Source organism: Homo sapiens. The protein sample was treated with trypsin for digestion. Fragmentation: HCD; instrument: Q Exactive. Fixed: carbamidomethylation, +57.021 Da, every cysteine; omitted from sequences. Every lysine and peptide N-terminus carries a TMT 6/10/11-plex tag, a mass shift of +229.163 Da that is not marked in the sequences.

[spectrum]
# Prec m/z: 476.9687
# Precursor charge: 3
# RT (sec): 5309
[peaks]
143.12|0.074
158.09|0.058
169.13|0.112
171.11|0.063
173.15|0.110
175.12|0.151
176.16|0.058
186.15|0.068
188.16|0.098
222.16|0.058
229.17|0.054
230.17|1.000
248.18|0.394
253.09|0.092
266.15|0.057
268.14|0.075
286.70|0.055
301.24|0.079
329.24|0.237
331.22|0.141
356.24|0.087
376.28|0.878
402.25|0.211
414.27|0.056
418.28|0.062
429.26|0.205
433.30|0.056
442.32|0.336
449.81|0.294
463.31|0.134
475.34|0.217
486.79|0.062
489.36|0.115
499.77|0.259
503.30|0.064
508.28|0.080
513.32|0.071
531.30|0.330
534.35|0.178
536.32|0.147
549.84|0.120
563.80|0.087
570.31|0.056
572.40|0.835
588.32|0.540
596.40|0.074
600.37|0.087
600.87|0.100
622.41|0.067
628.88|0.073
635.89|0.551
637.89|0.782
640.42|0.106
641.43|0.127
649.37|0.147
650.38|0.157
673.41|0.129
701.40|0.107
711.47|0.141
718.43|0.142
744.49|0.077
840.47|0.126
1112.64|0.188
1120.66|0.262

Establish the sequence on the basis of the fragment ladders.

With a charge of 3+, the precursor at m/z 476.9687 amounts to 1427.884 Da as a neutral molecule.

y series, C-terminal residue first, counted from water plus a proton (19.018):
y1 376.28: +357.26 = K(+229.16)
y2 475.34: +99.06 = V
y3 572.40: +97.06 = P
From the last y ion to the intact peptide (MH+): 856.49 = a gap (residues unknown)

b series, reading in from the N-terminus, initial value a proton (1.007):
b1 331.22: +330.21 = T with the terminal +229.16
b2 402.25: +71.03 = A
b3 531.30: +129.05 = E
b4 588.32: +57.02 = G
b5 701.40: +113.08 = L/I

Between the cleavages of b 701.40 and y 572.40, by the precursor mass: 156.10 = R

Assigned peptide TAEGLRPVK, theoretical mass 1427.887 Da. Telling L from I takes more than these masses.

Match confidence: secure, 99%
Assignments: 230.17 [whole tag] | 376.28 [y1] | 572.40 [y3] | 588.32 [b4] | 531.30 [b3] | 449.81 [y6 2+] | 475.34 [y2] | 402.25 [b2] | 429.26 [b6 2+] | 331.22 [b1] | 711.47 [y4-NH3] | 673.41 [a5] | 840.47 [b6-NH3] | 549.84 [y8 2+] | 701.40 [b5] | 356.24 [y4-NH3 2+] | 503.30 [a3] | 570.31 [b4-H2O] | 286.70 [y3 2+]